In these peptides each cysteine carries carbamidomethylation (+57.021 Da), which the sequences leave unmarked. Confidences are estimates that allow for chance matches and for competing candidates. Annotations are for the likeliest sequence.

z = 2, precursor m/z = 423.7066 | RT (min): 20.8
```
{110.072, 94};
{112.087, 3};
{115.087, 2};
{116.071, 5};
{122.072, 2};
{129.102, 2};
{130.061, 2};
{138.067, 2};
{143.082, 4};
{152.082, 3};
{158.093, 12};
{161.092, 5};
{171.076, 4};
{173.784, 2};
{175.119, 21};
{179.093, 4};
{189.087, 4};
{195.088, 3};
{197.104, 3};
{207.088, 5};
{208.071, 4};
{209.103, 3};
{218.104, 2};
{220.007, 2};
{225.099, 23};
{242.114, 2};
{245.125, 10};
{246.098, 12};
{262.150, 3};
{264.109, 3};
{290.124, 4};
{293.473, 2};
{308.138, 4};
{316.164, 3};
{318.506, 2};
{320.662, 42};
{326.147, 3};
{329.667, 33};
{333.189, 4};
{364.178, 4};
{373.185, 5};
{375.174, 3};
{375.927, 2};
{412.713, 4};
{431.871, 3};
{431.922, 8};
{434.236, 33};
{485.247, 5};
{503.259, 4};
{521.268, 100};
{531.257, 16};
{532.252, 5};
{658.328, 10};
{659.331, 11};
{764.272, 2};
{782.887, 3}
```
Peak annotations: y1 +R (175.119), y2 +S (262.150), y3 +A (333.189), y4 +T (434.236), y5 +S (521.268), y6 +H (658.328), y6^2 (329.667), y7^2 +S (373.185), b2 +TS (189.087), b3 +H (326.147), y1-NH3 (158.093), y2-NH3 (245.125), y3-NH3 (316.164), y5-H2O (503.259), y6-H2O^2 (320.662), y7-H2O^2 (364.178), b2-H2O (171.076), b3-H2O (308.138), a2 (161.092), int. SH-CO (197.104), int. SH-H2O (207.088), int. SH (225.099), immonium H (110.072), immonium R-NH3 (112.087)
Top hit: TSHSTASR, probability 0.99
Mods: none
Formula: C32H55N13O14
Calculated monoisotopic mass: 845.3991 Da
Mass error: -0.6 ppm
Share of listed intensity explained: 77%
Protein match: Pleckstrin homology domain-containing family A member 1 (PLEKHA1, Q9HB21)
Location: 322-329
Species: Homo sapiens
Measured neutral mass: 845.399 Da

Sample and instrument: Species sampled: Homo sapiens. Fragmentation method: HCD.